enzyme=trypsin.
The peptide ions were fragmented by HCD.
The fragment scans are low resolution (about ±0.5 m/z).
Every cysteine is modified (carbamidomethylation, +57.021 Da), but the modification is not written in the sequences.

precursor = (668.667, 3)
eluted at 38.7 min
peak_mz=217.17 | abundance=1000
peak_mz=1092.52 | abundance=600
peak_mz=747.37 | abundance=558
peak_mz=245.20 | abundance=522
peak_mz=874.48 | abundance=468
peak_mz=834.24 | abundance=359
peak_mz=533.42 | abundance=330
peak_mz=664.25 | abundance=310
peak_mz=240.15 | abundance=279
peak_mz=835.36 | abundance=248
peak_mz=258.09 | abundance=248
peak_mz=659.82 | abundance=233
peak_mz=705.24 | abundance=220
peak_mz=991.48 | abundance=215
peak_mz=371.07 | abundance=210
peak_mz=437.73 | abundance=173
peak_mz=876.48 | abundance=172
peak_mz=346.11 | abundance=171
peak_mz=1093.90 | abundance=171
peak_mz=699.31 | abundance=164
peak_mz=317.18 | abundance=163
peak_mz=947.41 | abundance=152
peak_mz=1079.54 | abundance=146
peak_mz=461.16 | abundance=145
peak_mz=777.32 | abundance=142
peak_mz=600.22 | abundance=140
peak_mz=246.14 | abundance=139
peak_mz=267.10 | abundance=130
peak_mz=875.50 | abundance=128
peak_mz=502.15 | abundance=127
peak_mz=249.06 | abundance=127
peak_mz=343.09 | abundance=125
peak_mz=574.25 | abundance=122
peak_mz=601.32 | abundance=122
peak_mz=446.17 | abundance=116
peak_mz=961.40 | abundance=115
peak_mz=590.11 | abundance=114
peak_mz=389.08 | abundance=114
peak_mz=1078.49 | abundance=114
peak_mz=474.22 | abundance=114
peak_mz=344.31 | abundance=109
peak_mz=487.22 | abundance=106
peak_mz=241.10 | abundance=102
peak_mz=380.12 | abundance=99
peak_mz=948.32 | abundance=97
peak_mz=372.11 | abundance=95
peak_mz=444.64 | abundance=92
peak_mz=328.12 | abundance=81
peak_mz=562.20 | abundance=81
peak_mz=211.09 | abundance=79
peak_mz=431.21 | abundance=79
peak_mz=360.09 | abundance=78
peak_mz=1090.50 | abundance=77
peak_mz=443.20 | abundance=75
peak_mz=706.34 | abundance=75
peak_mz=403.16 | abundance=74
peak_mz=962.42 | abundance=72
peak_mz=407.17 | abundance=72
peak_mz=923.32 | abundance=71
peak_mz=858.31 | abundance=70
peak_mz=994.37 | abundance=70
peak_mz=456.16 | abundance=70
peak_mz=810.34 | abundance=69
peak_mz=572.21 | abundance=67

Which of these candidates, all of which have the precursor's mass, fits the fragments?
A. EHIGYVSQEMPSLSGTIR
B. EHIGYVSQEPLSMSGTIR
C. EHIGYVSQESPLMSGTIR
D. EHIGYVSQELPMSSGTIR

Candidate C. Looking at matched b and y ions, we get 9 for A, 10 for B, 13 for C and 9 for D.

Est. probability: 0.99
Explained peaks:
m/z 249.06: b2-H2O
m/z 267.10: b2
m/z 380.12: b3
m/z 389.08: y3
m/z 437.73: y8++
m/z 446.17: y4
m/z 533.42: y5
m/z 572.21: a5
m/z 600.22: b5
m/z 664.25: y6
m/z 699.31: b6
m/z 777.32: y7
m/z 874.48: y8
m/z 875.50: y8 isotope
m/z 961.40: y9
m/z 962.42: y9 isotope
m/z 1090.50: y10